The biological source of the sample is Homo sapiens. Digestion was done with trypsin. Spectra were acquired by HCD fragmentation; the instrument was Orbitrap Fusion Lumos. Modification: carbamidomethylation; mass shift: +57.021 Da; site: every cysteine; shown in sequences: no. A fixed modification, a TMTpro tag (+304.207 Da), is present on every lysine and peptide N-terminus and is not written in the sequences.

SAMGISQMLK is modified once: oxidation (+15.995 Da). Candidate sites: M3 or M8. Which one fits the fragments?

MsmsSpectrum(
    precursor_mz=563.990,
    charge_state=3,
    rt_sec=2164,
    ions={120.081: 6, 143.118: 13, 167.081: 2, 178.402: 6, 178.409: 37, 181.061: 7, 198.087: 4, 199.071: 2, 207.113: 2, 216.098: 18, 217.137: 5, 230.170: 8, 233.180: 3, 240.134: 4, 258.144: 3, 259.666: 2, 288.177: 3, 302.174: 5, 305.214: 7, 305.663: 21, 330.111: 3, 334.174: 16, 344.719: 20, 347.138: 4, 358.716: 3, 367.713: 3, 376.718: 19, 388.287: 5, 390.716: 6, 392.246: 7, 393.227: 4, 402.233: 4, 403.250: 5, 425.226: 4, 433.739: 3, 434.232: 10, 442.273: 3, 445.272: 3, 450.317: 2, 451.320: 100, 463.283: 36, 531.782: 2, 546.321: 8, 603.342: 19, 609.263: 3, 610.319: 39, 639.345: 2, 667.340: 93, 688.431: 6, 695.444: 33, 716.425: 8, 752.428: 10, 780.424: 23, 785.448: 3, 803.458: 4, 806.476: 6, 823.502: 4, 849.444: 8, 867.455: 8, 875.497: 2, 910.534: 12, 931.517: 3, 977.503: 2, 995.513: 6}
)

Site assignment: M3 (SAM[Oxidation]GISQMLK). Supporting ion data: b_3 at 610.319, b_4 at 667.340 and y_3 at 695.444. Fit: M3, not M8.

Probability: 99%
What each peak is: int. SQ-H2O = 198.087, int. SQ = 216.098, int. GIS-H2O = 240.134, int. GIS = 258.144, intact tag = 305.214, int. SQM = 347.138, b_1 = 392.246, b_2-H2O = 445.272, y_1 = 451.320, b_2 = 463.283, b_3-CH4SO = 546.321, b_4-CH4SO = 603.342, b_3 = 610.319, a_4 = 639.345, b_4 = 667.340, y_3 = 695.444, b_5-CH4SO = 716.425, a_5 = 752.428, b_5 = 780.424, b_6-CH4SO = 803.458, y_4-NH3 = 806.476, y_4 = 823.502, b_6-H2O = 849.444, b_6 = 867.455, y_5 = 910.534, b_7-CH4SO = 931.517, b_7-H2O = 977.503, b_7 = 995.513